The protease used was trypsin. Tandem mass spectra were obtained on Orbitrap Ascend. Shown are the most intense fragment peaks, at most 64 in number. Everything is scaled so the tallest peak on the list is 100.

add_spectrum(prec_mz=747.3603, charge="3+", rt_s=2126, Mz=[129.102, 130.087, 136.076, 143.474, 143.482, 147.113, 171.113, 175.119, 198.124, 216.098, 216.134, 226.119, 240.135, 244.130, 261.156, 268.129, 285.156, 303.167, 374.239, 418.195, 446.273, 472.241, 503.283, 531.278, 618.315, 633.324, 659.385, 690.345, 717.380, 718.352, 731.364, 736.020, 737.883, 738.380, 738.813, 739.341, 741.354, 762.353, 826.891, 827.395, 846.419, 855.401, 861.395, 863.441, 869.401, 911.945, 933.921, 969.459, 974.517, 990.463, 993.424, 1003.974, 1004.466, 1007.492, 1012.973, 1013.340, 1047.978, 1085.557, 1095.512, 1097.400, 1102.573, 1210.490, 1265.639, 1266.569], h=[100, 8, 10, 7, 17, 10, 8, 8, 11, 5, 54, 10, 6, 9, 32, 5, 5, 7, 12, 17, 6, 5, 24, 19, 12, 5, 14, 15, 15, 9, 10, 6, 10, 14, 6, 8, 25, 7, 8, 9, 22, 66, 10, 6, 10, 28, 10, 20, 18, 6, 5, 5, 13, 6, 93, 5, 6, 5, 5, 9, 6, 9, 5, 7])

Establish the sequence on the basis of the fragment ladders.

The precursor's neutral mass is 2239.059 Da, given m/z 747.3603 and charge 3+.

The y ladder begins at 19.018 (water plus a proton) and is read from the C-terminus:
y1 147.113: +128.095 = K
y2 261.156: +114.043 = N
y3 374.239: +113.083 = L/I
y4 503.283: +129.044 = E
y5 618.315: +115.032 = D
y6 717.380: +99.065 = V
y7 846.419: +129.039 = E
y8 974.517: +128.098 = K
y9 1102.573: +128.056 = Q
y10 1265.639: +163.066 = Y
Beyond the last y ion, up to the whole peptide (MH+): 974.43 = residues not identified by this step

b-ion ladder, read starting at the N-terminus, from a single proton (1.007):
b2 216.134: +215.127 = a gap that may be K + S (this step gives no order)
b3 303.167: +87.033 = S
b4 418.195: +115.028 = D
b5 531.278: +113.083 = L/I
b ion 861.395: +330.117 = residues not identified by this step
b ion 1266.569: +405.174 = residues not identified by this step

Joining the ladders at b 861.395 and y 1265.639: 114.04 = N

That gives [215.127 Da]SDL[330.117 Da]NYQKEVDELNK; these steps do not settle the rest. Each L may be isoleucine.

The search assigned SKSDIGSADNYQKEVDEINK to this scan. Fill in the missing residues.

215.127 = SK (calculated 215.127)
330.117 = GSAD (calculated 330.118)
Total: 2239.060 Da calculated, 2239.059 Da from the precursor.

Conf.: almost certain
Labelled peaks: 129.102 = y1-H2O | 130.087 = y1-NH3 | 136.076 = immonium Y | 147.113 = y1 | 171.113 = int(IG) | 198.124 = b2-H2O | 216.098 = int(GSA) | 216.134 = b2 | 244.130 = y2-NH3 | 261.156 = y2 | 285.156 = b3-H2O | 303.167 = b3 | 374.239 = y3 | 418.195 = b4 | 472.241 = int(KEVD) | 503.283 = y4 | 531.278 = b5 | 618.315 = y5 | 633.324 = y10++ | 690.345 = y11++ | 717.380 = y6 | 718.352 = y19+++ | 739.341 = y12-NH3++ | 741.354 = precursor-H2O+++ | 762.353 = b14++ | 826.891 = y14++ | 827.395 = y14++ 13C | 846.419 = y7 | 855.401 = y15++ | 861.395 = b9 | 869.401 = b16++ | 911.945 = y16++ | 933.921 = b17++ | 969.459 = y17++ | 974.517 = y8 | 990.463 = b18++ | 1003.974 = y18-H2O++ | 1004.466 = y18-NH3++ | 1012.973 = y18++ | 1085.557 = y9-NH3 | 1102.573 = y9 | 1265.639 = y10 | 1266.569 = b12